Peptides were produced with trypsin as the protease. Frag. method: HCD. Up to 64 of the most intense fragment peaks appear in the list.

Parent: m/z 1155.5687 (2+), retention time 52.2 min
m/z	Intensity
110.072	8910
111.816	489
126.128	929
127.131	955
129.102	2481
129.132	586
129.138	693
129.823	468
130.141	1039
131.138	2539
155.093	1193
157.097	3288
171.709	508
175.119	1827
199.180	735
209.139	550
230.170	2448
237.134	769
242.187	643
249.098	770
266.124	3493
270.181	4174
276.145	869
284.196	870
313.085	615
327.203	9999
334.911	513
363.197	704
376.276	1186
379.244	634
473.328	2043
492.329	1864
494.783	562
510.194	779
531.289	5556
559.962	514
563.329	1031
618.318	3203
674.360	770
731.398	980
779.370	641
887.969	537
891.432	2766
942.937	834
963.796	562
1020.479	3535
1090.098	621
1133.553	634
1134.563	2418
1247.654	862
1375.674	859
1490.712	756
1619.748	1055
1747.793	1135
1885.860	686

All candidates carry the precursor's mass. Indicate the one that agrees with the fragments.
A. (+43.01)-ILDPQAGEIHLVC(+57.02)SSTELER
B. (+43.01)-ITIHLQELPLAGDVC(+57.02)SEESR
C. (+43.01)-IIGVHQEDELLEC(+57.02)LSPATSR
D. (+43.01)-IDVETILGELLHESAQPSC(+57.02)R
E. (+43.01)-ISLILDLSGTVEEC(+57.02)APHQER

Option C. Totals of matched b and y ions: 3 for A, 2 for B, 17 for C, 2 for D and 2 for E.

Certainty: confident
Fragment annotation: 110.072 is imm. H, 129.102 is a1, 157.097 is b1, 175.119 is y1, 209.139 is internal VH-CO, 237.134 is internal VH, 242.187 is a2, 266.124 is internal HQ, 270.181 is b2, 327.203 is b3, 363.197 is y3, 510.194 is internal HQED, 531.289 is y5, 563.329 is b5, 618.318 is y6, 674.360 is b6-NH3, 731.398 is y7, 891.432 is y8, 942.937 is y16²⁺, 1020.479 is y9, 1133.553 is y10, 1375.674 is y12, 1490.712 is y13, 1619.748 is y14, 1747.793 is y15